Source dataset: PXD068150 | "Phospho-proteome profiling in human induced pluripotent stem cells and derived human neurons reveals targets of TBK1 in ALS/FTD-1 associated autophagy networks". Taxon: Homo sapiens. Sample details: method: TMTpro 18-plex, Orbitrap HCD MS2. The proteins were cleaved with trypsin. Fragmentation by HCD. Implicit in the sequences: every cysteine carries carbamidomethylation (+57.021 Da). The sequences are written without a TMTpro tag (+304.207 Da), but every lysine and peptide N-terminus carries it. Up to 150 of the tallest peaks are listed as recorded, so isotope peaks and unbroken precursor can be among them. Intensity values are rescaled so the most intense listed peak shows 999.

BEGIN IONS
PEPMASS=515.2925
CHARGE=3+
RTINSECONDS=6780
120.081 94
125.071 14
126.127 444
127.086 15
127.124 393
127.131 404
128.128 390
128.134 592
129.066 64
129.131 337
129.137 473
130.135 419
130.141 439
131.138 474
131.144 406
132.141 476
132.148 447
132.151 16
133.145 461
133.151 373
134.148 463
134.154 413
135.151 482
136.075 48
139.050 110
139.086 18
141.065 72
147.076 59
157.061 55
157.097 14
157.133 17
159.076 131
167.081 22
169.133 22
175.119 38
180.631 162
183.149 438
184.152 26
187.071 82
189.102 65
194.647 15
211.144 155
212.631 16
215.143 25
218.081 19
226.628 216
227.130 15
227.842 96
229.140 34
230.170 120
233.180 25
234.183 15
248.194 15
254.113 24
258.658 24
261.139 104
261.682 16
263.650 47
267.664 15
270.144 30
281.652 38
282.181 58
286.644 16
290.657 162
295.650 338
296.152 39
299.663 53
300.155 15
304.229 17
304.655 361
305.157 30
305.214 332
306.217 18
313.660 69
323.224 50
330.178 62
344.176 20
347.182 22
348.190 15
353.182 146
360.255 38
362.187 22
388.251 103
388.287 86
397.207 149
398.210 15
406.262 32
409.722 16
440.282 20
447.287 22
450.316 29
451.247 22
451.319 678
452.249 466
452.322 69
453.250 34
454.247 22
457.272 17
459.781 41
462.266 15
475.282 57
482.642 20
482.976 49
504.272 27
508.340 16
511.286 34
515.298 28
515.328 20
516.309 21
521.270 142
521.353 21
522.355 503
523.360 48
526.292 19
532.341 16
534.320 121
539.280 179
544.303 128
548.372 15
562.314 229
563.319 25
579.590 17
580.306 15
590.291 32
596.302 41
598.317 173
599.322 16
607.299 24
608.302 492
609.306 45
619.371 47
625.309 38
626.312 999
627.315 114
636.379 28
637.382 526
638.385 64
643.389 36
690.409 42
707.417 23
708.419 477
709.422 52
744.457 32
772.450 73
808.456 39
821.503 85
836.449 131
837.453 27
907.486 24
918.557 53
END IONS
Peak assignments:
y1 451.319
y2 522.355
y2^2+ 261.682
y3 637.382
y4 708.419
y5 821.503
y6 918.557
y6^2+ 459.781
b1 452.249
b2 539.280
b3 626.312
b5 836.449
b6 907.486
y3-H2O 619.371
y4-H2O 690.409
b2-CH4SO 475.282
b2-H2O 521.270
b3-CH4SO 562.314
b3-H2O 608.302
b5-CH4SO 772.450
a2 511.286
a3 598.317
a5 808.456
AD-CO internal 159.076
PL-CO internal 183.149
AD internal 187.071
PL internal 211.144
PLA internal 282.181
LAD internal 300.155
PLAD internal 397.207
cleaved tag 305.214
reporter ion 126.127
reporter ion 127.124
reporter ion 127.131
reporter ion 128.128
reporter ion 128.134
reporter ion 129.131
reporter ion 129.137
reporter ion 130.135
reporter ion 130.141
reporter ion 131.138
reporter ion 131.144
reporter ion 132.141
reporter ion 132.148
reporter ion 132.151
reporter ion 133.145
reporter ion 133.151
reporter ion 134.148
reporter ion 134.154
reporter ion 135.151
PL-CO internal isotope 184.152
cleaved tag isotope 306.217
PLAD internal isotope 398.210
y1 isotope 452.322
b1 isotope 453.250
y2 isotope 523.360
b3-CH4SO isotope 563.319
a3 isotope 599.322
b3-H2O isotope 609.306
b3 isotope 627.315
y3 isotope 638.385
y4 isotope 709.422
b5 isotope 837.453
Ranking:
1) M[Oxidation]SSPLADAK	99%
Modified residues: oxidation on M1
Monoisotopic mass: 1542.8573 Da
Error: -1.0 ppm
Matched intensity: 78%
Order not fixed by the main ion series: none